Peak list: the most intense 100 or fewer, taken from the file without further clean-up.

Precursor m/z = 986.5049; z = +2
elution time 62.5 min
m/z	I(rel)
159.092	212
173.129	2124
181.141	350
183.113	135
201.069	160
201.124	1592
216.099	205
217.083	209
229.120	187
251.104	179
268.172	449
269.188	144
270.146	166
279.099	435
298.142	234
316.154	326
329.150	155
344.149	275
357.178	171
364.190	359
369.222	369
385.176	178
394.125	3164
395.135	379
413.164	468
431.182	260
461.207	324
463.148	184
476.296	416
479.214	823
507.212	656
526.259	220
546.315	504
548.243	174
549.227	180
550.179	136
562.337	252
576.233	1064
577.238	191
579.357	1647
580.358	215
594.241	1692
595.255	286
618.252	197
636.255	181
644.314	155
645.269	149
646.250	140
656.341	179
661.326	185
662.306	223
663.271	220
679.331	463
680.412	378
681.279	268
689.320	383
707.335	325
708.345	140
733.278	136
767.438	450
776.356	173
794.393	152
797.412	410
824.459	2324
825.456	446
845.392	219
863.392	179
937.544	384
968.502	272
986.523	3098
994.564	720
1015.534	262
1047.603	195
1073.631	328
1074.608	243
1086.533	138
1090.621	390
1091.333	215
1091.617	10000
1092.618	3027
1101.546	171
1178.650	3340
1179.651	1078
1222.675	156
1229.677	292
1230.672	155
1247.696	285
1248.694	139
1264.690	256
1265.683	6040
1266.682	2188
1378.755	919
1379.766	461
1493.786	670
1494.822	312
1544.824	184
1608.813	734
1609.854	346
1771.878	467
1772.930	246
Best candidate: SIYDDISSPGLGSTPLTSR(+6)
Certainty: secure, 99%
Theoretical neutral mass: 1970.9892 Da | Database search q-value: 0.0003 | From protein: Nucleoporin NUP35 (NUP35, Q8NFH5) | Position in protein: 93-111 | Species: Homo sapiens | Observed mass: 1970.995 Da
Peak labels: 181.141 (y1+ +R(+6)), 268.172 (y2+ +S), 369.222 (y3+ +T), 579.357 (y5+ +PL), 680.412 (y6+ +T), 767.438 (y7+ +S), 824.459 (y8+ +G), 937.544 (y9+ +L), 994.564 (y10+ +G), 1091.617 (y11+ +P), 546.315 (y11++), 1178.650 (y12+ +S), 1265.683 (y13+ +S), 1378.755 (y14+ +I), 1493.786 (y15+ +D), 1608.813 (y16+ +D), 1771.878 (y17+ +Y), 201.124 (b2+ +SI), 364.190 (b3+ +Y), 479.214 (b4+ +D), 594.241 (b5+ +D), 707.335 (b6+ +I), 562.337 (y5-NH3+), 1074.608 (y11-NH3+), 183.113 (b2-H2O+), 461.207 (b4-H2O+), 576.233 (b5-H2O+), 689.320 (b6-H2O+), 776.356 (b7-H2O+), 863.392 (b8-H2O+), 173.129 (a2+), 679.331 (a6+), 229.120 (int(DI)), 251.104 (int(YD-CO)), 279.099 (int(YD)), 298.142 (int(DIS-H2O)), 316.154 (int(DIS)), 344.149 (int(DDI)), 394.125 (int(YDD)), 507.212 (int(IYDD)), 577.238 (b5-H2O+ isotope), 580.358 (y5+ isotope), 708.345 (b6+ isotope), 825.456 (y8+ isotope), 1092.618 (y11+ isotope), 1179.651 (y12+ isotope), 1266.682 (y13+ isotope), 1379.766 (y14+ isotope)

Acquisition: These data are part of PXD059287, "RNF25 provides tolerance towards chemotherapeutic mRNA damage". In terms of species, the sample is from Homo sapiens. Sample conditions: strain: HAP1; material: cells; dose: 5 µM; time: 4 hours; extract: diGly (ubiquitin remnant) peptide enrichment. The proteins had been digested by trypsin. Spectra were acquired by HCD fragmentation; the instrument was Q Exactive Plus.